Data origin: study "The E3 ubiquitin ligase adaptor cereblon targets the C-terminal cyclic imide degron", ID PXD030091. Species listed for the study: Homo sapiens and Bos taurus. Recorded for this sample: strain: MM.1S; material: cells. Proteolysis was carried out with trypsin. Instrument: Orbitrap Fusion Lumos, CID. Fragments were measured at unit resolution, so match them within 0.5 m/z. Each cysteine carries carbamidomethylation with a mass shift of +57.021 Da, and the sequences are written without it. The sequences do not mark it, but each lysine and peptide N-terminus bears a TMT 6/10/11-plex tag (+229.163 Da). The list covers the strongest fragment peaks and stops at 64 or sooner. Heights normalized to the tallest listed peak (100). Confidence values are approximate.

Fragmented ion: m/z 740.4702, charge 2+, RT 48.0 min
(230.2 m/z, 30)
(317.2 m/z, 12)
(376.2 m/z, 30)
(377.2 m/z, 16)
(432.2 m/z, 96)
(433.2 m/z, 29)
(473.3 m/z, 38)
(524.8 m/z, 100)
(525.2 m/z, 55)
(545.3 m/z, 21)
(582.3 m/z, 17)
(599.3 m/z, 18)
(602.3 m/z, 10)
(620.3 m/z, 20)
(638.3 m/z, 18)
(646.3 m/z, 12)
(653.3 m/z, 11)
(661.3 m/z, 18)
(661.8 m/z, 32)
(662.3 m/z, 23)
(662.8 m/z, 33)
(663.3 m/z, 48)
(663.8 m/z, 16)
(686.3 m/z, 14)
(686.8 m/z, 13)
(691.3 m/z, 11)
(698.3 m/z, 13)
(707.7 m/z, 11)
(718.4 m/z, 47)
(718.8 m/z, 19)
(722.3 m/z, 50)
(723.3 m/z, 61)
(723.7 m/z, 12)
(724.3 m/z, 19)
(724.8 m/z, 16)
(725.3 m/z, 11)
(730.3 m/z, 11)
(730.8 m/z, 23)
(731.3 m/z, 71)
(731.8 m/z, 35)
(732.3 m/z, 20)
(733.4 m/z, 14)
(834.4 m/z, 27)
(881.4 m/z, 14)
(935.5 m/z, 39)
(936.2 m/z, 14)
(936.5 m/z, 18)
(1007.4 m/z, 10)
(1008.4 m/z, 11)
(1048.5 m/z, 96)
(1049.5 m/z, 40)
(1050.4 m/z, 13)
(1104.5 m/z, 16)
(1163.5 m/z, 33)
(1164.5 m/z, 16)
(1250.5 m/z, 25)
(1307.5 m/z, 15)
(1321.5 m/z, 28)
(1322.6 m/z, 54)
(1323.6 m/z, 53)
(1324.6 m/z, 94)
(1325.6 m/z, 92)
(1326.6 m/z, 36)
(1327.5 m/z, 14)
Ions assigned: 376.2 (y1+ +K) | 733.4 (y2+ +K) | 834.4 (y3+ +T) | 935.5 (y4+ +T) | 1048.5 (y5+ +L) | 524.8 (y5++) | 1163.5 (y6+ +D) | 582.3 (y6++) | 317.2 (b1+ +S) | 432.2 (b2+ +D) | 545.3 (b3+ +L) | 646.3 (b4+ +T) | 1104.5 (b6+ +TK) | 731.3 (prec-H2O++) | 433.2 (b2+ iso1) | 1049.5 (y5+ iso1) | 1164.5 (y6+ iso1)
Candidate sequences:
- SDLTTKK [secure]
Chemical formula: C57[13C]12H121N12[15N]3O19; Intensity explained: 35%; Bonds covered: 6 of 6; Order taken from the database: none